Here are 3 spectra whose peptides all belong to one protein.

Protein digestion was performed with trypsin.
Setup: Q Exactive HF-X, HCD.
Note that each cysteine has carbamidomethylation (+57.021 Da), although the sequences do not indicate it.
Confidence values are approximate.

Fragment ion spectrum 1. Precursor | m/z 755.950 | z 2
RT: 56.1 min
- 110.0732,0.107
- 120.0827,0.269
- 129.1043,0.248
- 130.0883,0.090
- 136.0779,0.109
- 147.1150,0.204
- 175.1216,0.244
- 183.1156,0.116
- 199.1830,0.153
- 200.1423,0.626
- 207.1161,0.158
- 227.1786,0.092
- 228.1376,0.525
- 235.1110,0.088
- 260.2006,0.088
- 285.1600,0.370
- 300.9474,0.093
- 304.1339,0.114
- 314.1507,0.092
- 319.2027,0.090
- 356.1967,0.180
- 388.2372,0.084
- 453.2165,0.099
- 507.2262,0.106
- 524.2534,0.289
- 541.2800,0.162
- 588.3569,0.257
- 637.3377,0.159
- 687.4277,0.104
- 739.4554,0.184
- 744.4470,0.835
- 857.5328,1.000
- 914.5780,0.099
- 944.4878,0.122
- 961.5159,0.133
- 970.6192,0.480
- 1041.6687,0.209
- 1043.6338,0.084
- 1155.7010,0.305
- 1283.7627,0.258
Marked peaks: y1 (175.12) | y4 (388.24) | y6 (588.36) | y7 (687.43) | y8 (744.45) | y9 (857.53) | y10 (970.62) | y12 (1155.70) | y14 (1283.76) | b2 (228.14) | b3 (285.16) | b4 (356.20) | b6 (541.28) | b5-NH3 (453.22) | b6-NH3 (524.25) | b7-NH3 (637.34) | a2 (200.14) | int. IL-CO (199.18) | int. IL (227.18) | int. GANA (314.15)
Rank 1: NLGANAILGVSIAAAR, probability 99%

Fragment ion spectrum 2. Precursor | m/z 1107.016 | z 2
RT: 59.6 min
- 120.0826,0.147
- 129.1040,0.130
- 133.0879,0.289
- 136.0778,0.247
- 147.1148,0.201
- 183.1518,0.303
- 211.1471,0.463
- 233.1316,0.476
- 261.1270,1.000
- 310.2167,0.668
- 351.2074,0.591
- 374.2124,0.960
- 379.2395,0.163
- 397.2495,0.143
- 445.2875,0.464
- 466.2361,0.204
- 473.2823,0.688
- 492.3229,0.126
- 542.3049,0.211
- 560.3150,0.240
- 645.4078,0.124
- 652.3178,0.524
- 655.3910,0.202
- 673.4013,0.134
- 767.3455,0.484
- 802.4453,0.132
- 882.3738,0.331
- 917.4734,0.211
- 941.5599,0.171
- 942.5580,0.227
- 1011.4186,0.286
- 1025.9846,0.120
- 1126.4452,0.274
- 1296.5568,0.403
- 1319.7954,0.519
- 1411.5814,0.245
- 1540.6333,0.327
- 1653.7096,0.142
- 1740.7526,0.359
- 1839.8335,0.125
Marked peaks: y1 (147.11) | y3 (351.21) | y4 (466.24) | y5 (652.32) | y6 (767.35) | y7 (882.37) | y8 (1011.42) | y9 (1126.45) | y11 (1296.56) | y12 (1411.58) | y13 (1540.63) | y14 (1653.71) | y15 (1740.75) | b2 (261.13) | b3 (374.21) | b4 (473.28) | b5 (560.32) | b6 (673.40) | b7 (802.45) | b8 (917.47) | y1-H2O (129.10) | b5-H2O (542.30) | b6-H2O (655.39) | a2 (233.13) | a4 (445.29) | a6 (645.41) | int. PI-CO (183.15) | int. PI (211.15) | int. PIV (310.22) | int. PIVS (397.25) | imm. F (120.08) | imm. Y (136.08)
Rank 1: YPIVSIEDGLDEN[Deamidated]DWDGFK, probability 99%

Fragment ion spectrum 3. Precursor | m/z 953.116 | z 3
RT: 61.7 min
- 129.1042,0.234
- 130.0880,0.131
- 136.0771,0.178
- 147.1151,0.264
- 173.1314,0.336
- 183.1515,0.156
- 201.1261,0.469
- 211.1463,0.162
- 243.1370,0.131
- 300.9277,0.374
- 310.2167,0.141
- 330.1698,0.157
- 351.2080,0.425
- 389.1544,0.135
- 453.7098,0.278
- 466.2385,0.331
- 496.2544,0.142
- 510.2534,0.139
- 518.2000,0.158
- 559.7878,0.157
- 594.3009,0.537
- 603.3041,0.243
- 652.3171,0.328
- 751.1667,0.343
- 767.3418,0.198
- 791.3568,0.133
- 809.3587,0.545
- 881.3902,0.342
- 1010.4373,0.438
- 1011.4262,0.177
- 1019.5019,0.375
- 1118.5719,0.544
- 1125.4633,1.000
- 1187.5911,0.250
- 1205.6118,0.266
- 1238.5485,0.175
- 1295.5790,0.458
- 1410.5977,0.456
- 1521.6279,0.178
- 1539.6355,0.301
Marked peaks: y1 (147.12) | y3 (351.21) | y4 (466.24) | y5 (652.32) | y6 (767.34) | y7 (881.39) | y8 (1010.44) | y9 (1125.46) | y10 (1238.55) | y11 (1295.58) | y12 (1410.60) | y13 (1539.64) | b3 (389.15) | b4 (518.20) | b6 (809.36) | b7^2 (453.71) | b8 (1019.50) | b8^2 (510.25) | b9 (1118.57) | b9^2 (559.79) | b10 (1205.61) | b10^2 (603.30) | y1-H2O (129.10) | y1-NH3 (130.09) | y13-H2O (1521.63) | b6-H2O (791.36) | b10-H2O (1187.59) | b10-H2O^2 (594.30) | a2 (201.13) | int. PI-CO (183.15) | int. PI (211.15) | int. IE (243.14) | int. PIV (310.22) | int. SIE (330.17) | imm. Y (136.08)
Rank 1: N[Deamidated]LCEKYPIVSIEDGLDENDWDGFK, probability 98%

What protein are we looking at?
Enolase (eno, A0A1D2K5L8, Brochothrix thermosphacta).

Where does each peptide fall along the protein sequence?
NLGANAILGVSIAAAR (105-120), NLCEKYPIVSIEDGLDENDWDGFK (277-300), YPIVSIEDGLDENDWDGFK (282-300).

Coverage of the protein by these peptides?
Residue count: 40 covered of 431 total (9%).